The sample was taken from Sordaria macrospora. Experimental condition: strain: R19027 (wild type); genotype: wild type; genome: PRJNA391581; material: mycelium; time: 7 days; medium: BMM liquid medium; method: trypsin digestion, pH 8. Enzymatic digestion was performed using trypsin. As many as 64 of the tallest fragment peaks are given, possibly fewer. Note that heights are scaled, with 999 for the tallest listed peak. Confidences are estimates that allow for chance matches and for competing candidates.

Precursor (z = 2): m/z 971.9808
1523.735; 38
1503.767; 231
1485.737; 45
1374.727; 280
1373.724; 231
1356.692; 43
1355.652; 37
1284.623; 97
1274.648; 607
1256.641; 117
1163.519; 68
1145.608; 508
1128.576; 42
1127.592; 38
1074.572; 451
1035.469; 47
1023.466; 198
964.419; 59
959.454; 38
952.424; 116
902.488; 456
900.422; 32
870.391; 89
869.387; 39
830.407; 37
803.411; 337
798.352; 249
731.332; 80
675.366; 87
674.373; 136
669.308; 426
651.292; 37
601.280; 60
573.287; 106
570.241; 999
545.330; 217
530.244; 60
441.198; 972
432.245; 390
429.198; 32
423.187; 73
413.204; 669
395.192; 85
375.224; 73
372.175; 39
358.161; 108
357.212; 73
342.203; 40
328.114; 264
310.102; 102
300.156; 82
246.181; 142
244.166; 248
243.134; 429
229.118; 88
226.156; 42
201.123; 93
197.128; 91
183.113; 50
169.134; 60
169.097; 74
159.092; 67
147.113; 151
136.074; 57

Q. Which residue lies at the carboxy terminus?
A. That is lysine (K).

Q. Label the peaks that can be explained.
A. 147.113 is y1 +K; 246.181 is y2 +V; 375.224 is y3 +E; 432.245 is y4 +G; 545.330 is y5 +I; 674.373 is y6 +E; 803.411 is y7 +E; 902.488 is y8 +V; 1074.572 is y10 +TA; 1145.608 is y11 +A; 1274.648 is y12 +E; 1373.724 is y13 +V; 328.114 is b3 +[-17.0265]-QSE; 441.198 is b4 +I; 570.241 is b5 +E; 669.308 is b6 +V; 798.352 is b7 +E; 869.387 is b8 +A; 357.212 is y3-H2O; 1127.592 is y11-H2O; 1128.576 is y11-NH3; 1256.641 is y12-H2O; 1356.692 is y13-NH3; 1485.737 is y14-NH3; 310.102 is b3-H2O; 423.187 is b4-H2O; 651.292 is b6-H2O; 952.424 is b9-H2O; 1023.466 is b10-H2O; 413.204 is a4; 201.123 is internal EV-CO; 229.118 is internal EV; 243.134 is internal EI; 300.156 is internal VEA; 342.203 is internal IEV; 358.161 is internal EVE; 372.175 is internal EIE; 429.198 is internal EVEA; 1374.727 is y13 isotope

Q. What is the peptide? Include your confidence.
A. [-17.0265]-QSEIEVEATAVEEIGEVK, probability 99%